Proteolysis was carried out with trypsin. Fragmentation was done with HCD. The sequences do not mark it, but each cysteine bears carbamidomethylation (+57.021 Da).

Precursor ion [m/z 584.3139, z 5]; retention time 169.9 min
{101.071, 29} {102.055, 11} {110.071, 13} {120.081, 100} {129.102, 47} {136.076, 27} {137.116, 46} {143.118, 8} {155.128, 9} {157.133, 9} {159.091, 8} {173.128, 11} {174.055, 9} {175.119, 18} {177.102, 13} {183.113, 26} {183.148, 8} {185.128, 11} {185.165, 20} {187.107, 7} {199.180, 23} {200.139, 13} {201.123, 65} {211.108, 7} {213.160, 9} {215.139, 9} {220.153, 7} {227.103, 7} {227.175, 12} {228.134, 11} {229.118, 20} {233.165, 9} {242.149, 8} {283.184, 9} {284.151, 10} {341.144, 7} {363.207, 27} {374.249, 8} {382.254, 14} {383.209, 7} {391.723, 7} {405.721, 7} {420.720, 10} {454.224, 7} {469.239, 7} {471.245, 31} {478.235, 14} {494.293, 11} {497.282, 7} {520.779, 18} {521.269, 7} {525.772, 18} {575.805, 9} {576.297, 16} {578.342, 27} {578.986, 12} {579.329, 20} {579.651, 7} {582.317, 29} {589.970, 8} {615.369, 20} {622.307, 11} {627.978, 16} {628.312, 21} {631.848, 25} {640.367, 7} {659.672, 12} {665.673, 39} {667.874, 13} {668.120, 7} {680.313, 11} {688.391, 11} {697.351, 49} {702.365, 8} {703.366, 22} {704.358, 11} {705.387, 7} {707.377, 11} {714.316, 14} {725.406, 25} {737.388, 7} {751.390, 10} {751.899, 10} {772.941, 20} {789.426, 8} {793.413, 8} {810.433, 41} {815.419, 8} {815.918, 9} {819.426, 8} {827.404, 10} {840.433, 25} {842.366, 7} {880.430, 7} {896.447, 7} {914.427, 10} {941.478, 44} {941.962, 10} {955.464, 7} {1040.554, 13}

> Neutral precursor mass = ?
It comes to 2916.533 Da, via (m/z − 1.00728) × 5.

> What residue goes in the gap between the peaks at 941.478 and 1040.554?
The spacing of 99.076 matches valine (V), whose residue mass is 99.068.

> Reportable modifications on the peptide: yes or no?
No modification to report.

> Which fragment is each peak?
* 175.119 = y1 +R
* 374.249 = y3 +AK
* 578.342 = y5 +GF
* 725.406 = y6 +F
* 363.207 = y6²⁺
* 840.433 = y7 +D
* 420.720 = y7²⁺
* 941.478 = y8 +T
* 471.245 = y8²⁺
* 1040.554 = y9 +V
* 520.779 = y9²⁺
* 751.390 = y13²⁺
* 815.419 = y14²⁺ +Q
* 627.978 = y16³⁺ +DH
* 665.673 = y17³⁺ +I
* 703.366 = y18³⁺ +L
* 229.118 = b2 +DL
* 697.351 = b6
* 810.433 = b7 +L
* 405.721 = b7²⁺
* 737.388 = b13²⁺
* 575.805 = y10-H2O²⁺
* 576.297 = y10-NH3²⁺
* 211.108 = b2-H2O
* 793.413 = b7-NH3
* 201.123 = a2
* 199.180 = internal LL-CO
* 200.139 = internal AK
* 227.103 = internal PE
* 227.175 = internal LL
* 228.134 = internal NL
* 242.149 = internal IQ
* 341.144 = internal PEN
* 469.239 = internal KPEN
* 101.071 = immonium Q
* 102.055 = immonium E
* 110.071 = immonium H
* 120.081 = immonium F
* 136.076 = immonium Y
* 628.312 = y16³⁺ iso1
* 815.918 = y14²⁺ iso1

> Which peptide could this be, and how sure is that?
DLKPENLLIDHQGYIQVTDFGFAKR (very high)

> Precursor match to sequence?
Error in ppm: +6.8 (calculated m/z 584.3100).

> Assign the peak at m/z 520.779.
At m/z 520.779 the ion is y9²⁺, which denotes the last 9 residues (VTDFGFAKR), charge 2+.

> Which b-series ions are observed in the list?
b2, b6, b7 and b13.

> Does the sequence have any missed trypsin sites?
Missed after K24; count 1.